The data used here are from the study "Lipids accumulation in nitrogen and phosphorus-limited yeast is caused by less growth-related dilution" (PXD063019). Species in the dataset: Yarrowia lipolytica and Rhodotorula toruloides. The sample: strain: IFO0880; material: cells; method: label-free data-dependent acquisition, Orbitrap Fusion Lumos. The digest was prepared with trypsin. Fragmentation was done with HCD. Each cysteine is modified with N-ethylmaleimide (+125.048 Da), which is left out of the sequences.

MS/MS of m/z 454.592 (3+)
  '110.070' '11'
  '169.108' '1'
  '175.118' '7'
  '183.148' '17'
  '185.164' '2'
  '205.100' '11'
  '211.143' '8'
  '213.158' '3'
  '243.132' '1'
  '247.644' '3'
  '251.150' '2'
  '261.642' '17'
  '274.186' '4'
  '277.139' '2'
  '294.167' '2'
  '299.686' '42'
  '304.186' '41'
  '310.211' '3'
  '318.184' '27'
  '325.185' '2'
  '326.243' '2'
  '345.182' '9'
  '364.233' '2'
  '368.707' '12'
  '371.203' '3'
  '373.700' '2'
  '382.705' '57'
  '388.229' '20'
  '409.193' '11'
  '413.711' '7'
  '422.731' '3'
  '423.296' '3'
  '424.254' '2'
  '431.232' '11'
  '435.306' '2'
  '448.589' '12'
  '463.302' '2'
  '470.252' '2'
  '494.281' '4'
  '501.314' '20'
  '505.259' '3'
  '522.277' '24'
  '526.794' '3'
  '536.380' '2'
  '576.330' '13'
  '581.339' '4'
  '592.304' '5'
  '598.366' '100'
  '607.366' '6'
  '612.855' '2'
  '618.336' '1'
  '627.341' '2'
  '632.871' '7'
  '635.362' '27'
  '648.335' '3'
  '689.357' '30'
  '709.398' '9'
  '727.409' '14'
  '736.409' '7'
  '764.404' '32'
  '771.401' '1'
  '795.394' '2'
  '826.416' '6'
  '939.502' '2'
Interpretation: HRDLLEPLNVR 99%
Formula: C59H100N20O17 | Calculated monoisotopic mass: 1360.7575 Da | Explained intensity: 75% | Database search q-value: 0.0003 | Order not shown by the fragments: none
Peak assignments: Imm-H 110.07, y1 175.12, internal-PL-CO 183.15, b3++ 205.10, internal-PL 211.14, internal-LE 243.13, b4++ 261.64, y2 274.19, b2-NH3 277.14, b2 294.17, y5++ 299.69, b5++ 318.18, internal-PLN 325.19, y3-NH3 371.20, b6-H2O++ 373.70, b6++ 382.71, y3 388.23, b3 409.19, internal-PLNV 424.25, b7++ 431.23, precursor-H2O+++ 448.59, a4 494.28, y4 501.31, b4 522.28, y5-NH3 581.34, y5 598.37, a5 607.37, y10++ 612.86, b5-NH3 618.34, b5 635.36, y6-H2O 709.40, y6 727.41, a6 736.41, b6 764.40